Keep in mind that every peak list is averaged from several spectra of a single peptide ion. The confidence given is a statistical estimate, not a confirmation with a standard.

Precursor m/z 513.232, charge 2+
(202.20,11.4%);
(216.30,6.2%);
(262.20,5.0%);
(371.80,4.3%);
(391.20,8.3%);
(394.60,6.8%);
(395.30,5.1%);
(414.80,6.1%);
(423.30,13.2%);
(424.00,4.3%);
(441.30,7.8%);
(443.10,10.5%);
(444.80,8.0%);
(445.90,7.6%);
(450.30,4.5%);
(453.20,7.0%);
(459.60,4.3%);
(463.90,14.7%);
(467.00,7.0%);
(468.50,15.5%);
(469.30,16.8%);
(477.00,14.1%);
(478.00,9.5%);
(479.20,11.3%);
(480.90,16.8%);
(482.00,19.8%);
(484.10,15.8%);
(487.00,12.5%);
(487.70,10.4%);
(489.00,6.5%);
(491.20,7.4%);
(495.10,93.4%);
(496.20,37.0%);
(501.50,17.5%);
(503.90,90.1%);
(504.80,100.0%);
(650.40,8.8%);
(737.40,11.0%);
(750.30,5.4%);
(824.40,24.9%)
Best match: SNSSQVM(ox)EK
P(correct): 99%
Modifications: oxidation on M7
Elemental formula: C39H68N12O18S
Protein match: Uncharacterized transcriptional regulatory protein C530.05 (SPBC530.05, O59741)
Location: 434-442
Protein's organism: Schizosaccharomyces pombe
Peak assignments:
| m/z | ion |
|---|---|
| 503.90 | prec-H2O++ |
| 824.40 | y7 |
| 423.30 | y3 |
| 202.20 | b2 |
| 737.40 | y6 |
| 650.40 | y5 |
| 750.30 | b7 |

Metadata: The biological source of the sample is Schizosaccharomyces pombe. MS2 fragmentation method: CID. Expect fragment mass errors of up to 0.5 m/z.